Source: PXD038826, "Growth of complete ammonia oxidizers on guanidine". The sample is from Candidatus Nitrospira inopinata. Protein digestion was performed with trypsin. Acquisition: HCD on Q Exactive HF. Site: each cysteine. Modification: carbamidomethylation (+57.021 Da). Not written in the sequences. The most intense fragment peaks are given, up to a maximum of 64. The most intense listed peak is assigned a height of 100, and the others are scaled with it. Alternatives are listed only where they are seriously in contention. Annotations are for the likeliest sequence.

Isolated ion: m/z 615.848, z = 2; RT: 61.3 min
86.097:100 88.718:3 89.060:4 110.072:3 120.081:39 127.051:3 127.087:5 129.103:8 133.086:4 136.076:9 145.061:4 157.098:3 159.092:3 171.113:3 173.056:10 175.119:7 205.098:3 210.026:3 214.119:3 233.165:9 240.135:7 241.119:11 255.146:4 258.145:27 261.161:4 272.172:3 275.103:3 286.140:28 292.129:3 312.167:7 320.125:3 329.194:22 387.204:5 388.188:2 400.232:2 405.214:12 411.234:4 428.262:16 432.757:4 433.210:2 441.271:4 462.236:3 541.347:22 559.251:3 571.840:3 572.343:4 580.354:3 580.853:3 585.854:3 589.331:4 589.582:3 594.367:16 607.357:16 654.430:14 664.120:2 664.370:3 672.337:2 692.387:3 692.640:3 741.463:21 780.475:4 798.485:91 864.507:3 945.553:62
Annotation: Imm-L/I 86.097; Imm-F 120.081; internal-VG-CO 129.103; a2 145.061; internal-VG 157.098; internal-GL 171.113; b2 173.056; y1 175.119; internal-FG 205.098; internal-LF-CO 233.165; y2-NH3 255.146; a3 258.145; internal-LF 261.161; y2 272.172; b3 286.140; internal-FGS 292.129; y3-NH3 312.167; y3 329.194; a4 405.214; y4-NH3 411.234; y4 428.262; b4 433.210; y5 541.347; b6-H2O 559.251; y6 654.430; b7-H2O 672.337; y7 741.463; y8-H2O 780.475; y8 798.485; y9 945.553
Call: N[+0.9840]GLFGSIIVGPR
Confidence: 0.99
Alternative assignments: n/a
Calculated mass: 1229.6768 Da; Explained intensity: 78%; Cleavages seen: 10 of 11; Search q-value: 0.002; Protein's organism: Candidatus Nitrospira; Order not fixed by the main ion series: N1-G2